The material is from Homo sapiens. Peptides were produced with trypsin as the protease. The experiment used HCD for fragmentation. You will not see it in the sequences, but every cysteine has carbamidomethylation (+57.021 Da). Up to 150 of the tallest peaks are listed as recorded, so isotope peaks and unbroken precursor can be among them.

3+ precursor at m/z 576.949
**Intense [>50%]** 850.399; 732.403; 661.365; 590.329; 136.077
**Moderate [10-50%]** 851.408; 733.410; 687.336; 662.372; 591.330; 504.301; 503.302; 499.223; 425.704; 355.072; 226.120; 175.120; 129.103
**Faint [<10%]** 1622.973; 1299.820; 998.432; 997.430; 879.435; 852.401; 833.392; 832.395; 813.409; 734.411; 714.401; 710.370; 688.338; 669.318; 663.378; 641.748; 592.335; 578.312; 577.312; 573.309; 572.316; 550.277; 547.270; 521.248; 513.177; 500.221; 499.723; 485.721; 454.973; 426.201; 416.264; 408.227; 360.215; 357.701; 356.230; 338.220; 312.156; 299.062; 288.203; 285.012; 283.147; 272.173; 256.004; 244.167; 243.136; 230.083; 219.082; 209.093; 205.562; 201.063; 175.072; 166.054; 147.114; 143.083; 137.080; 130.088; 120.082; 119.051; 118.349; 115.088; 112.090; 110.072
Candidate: NKLESDYM(+15.99)AASSQLR - confident, 98%
Mods: oxidation on M8; Molecular formula: C71H117N21O27S; Intensity explained: 80%; Bond coverage: 11 of 14; Protein match: Structural maintenance of chromosomes protein 5 (SMC5, Q8IY18); Location: 782-796; Precursor neutral mass: 1727.825 Da
Annotated peaks: AA-CO internal at 115.09, immonium Y at 136.08, immonium Y 13C at 137.08, AA internal at 143.08, SS internal at 175.07, y1 at 175.12, M(+15.99)A internal at 219.08, b2-NH3 at 226.12, b4^2+ at 243.14, y2 at 288.20, b3-H2O at 338.22, b3 at 356.23, y7-H2O^2+ at 357.70, y3 at 416.26, b7^2+ at 425.70, b7^2+ 13C at 426.20, b8^2+ at 499.22, b8^2+ 13C at 499.72, b8^2+ 13C2 at 500.22, y4 at 503.30, y4 13C at 504.30, y5-H2O at 572.32, y5-NH3 at 573.31, y5 at 590.33, y5 13C at 591.33, y5 13C2 at 592.34, y6 at 661.37, y6 13C at 662.37, y6 13C2 at 663.38, b6-H2O at 669.32, b6 at 687.34, b6 13C at 688.34, y7-H2O at 714.40, y7 at 732.40, y7 13C at 733.41, y7 13C2 at 734.41, b7-H2O at 832.40, b7-H2O 13C at 833.39, b7 at 850.40, b7 13C at 851.41, y8 at 879.44, b8 at 997.43, b8 13C at 998.43